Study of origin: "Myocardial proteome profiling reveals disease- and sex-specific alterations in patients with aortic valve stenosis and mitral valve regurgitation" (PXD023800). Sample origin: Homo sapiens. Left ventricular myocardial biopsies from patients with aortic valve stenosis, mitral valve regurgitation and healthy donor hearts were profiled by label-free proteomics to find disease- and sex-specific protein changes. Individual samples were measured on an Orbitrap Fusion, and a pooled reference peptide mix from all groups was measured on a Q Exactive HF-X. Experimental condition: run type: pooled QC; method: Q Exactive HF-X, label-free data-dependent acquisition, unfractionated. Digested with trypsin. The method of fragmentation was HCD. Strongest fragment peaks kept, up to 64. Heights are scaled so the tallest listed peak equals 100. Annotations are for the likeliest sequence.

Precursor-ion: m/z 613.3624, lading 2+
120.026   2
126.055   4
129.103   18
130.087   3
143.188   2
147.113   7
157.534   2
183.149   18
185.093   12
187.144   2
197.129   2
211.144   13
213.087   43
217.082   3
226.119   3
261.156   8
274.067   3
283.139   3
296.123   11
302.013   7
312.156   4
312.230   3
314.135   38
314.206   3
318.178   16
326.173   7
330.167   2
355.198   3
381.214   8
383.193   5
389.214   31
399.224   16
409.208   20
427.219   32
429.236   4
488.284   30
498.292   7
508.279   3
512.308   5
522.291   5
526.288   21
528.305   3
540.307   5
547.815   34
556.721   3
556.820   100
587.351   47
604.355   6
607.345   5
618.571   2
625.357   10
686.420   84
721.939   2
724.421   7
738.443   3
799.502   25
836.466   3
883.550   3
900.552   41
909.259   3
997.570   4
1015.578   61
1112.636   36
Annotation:
y1-H2O: 129.10
y1-NH3: 130.09
y1: 147.11
a2: 183.15
int PD-CO: 185.09
b2: 211.14
int PD: 213.09
int DT: 217.08
y2: 261.16
int PDT-H2O: 296.12
int DTI-H2O: 312.16
int IVV: 312.23
int PDT: 314.14
int TIV: 314.21
y3: 318.18
b3: 326.17
int DTI: 330.17
y4: 389.21
a4: 399.22
b4-H2O: 409.21
b4: 427.22
int DTIV: 429.24
y5: 488.28
a5: 512.31
b5-H2O: 522.29
int PDTIV: 526.29
b5: 540.31
y11-H2O++: 547.82
y11++: 556.82
y6: 587.35
prec-H2O++: 604.36
int PDTIVV: 625.36
y7: 686.42
b7: 738.44
y8: 799.50
y9: 900.55
y10-H2O: 997.57
y10: 1015.58
y11: 1112.64
Candidate: IPDTIVVVAGNK, probability 0.99
Molecular formula: C55H96N14O17 | Theoretical neutral mass: 1224.7078 Da | Precursor error: +2.0 ppm | Protein match: Myosin-binding protein C, cardiac-type (MYBPC3, Q14896) | Protein's organism: Homo sapiens